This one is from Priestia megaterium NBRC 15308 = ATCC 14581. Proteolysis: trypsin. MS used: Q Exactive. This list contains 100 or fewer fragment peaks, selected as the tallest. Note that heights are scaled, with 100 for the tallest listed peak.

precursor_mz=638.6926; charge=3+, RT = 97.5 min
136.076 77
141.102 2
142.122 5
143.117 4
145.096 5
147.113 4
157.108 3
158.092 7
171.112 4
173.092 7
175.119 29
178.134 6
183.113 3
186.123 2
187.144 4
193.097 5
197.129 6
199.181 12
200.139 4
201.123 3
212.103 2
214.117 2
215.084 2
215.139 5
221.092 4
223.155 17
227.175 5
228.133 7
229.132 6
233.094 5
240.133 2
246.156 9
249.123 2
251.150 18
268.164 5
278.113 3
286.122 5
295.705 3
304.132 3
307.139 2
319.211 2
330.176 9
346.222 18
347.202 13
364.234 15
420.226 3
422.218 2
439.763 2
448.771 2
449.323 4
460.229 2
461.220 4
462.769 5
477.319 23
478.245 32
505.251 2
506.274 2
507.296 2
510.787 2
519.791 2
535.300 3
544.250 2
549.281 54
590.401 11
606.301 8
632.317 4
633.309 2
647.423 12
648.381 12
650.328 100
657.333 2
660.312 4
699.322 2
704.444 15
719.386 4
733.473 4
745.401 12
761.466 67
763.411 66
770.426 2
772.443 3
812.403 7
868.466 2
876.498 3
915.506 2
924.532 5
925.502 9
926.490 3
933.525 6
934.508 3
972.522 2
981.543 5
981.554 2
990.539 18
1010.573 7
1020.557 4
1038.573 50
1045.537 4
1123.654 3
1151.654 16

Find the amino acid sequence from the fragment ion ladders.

Precursor record: m/z 638.6926 | charge 3+ | neutral mass 1913.056 Da.

From a start of water plus a proton (19.018), the y ions read from the C-terminal end:
y1 175.119: +156.101 = R
y2 246.156: +71.037 = A
y3 347.202: +101.046 = T
y4 478.245: +131.043 = M
y5 549.281: +71.036 = A
y6 650.328: +101.047 = T
y7 763.411: +113.083 = L/I
y8 876.498: +113.087 = L/I
y9 933.525: +57.027 = G
y10 990.539: +57.014 = G
Step from the final y ion to the whole peptide (MH+): 923.52 = a gap, left open

b ladder, starting at 1.007 for a proton, read from the N-terminus:
b2 251.150: +250.143 = possibly H + L/I
b3 364.234: +113.084 = L/I
b4 477.319: +113.085 = L/I
b5 590.401: +113.082 = L/I
b6 647.423: +57.022 = G
b7 704.444: +57.021 = G
b8 761.466: +57.022 = G
b9 924.532: +163.066 = Y
b10 981.554: +57.022 = G
b11 1038.573: +57.019 = G
b12 1151.654: +113.081 = L/I

Sequence with mass gaps: <250.143>LLLGGGYGGLLTAMTAR. I and L are not distinguished.

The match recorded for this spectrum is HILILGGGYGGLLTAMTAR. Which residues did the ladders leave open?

HI accounts for the 250.143 gap (calc. 250.143).
Total: 1913.056 Da calculated, 1913.056 Da from the precursor.

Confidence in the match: confident
Peak annotations: 136.076 (imm. Y); 143.117 (internal LG-CO); 145.096 (internal TA-CO); 157.108 (y1-H2O); 158.092 (y1-NH3); 171.112 (internal LG); 173.092 (internal TA); 175.119 (y1); 187.144 (internal LT-CO); 193.097 (internal GY-CO); 197.129 (internal LT-H2O); 199.181 (internal IL-CO); 215.084 (internal MT-H2O); 215.139 (internal LT); 221.092 (internal GY); 223.155 (a2); 227.175 (internal IL); 228.133 (internal LGG); 229.132 (y2-NH3); 233.094 (internal MT); 246.156 (y2); 251.150 (b2); 278.113 (internal GGY); 286.122 (internal TAM-H2O); 295.705 (b5++); 304.132 (internal TAM); 330.176 (y3-NH3); 346.222 (b3-H2O); 347.202 (y3); 364.234 (b3); 449.323 (a4); 460.229 (y4-H2O); 461.220 (y4-NH3); 462.769 (b9++); 477.319 (b4); 478.245 (y4); 510.787 (b11-H2O++); 519.791 (b11++); 549.281 (y5); 590.401 (b5); 632.317 (y6-H2O); 647.423 (b6); 650.328 (y6); 704.444 (b7); 719.386 (y15++); 733.473 (a8); 745.401 (y7-H2O); 761.466 (b8); 763.411 (y7); 876.498 (y8); 915.506 (y9-H2O); 924.532 (b9); 933.525 (y9); 972.522 (y10-H2O); 981.554 (b10); 990.539 (y10); 1010.573 (a11); 1020.557 (b11-H2O); 1038.573 (b11); 1123.654 (a12); 1151.654 (b12)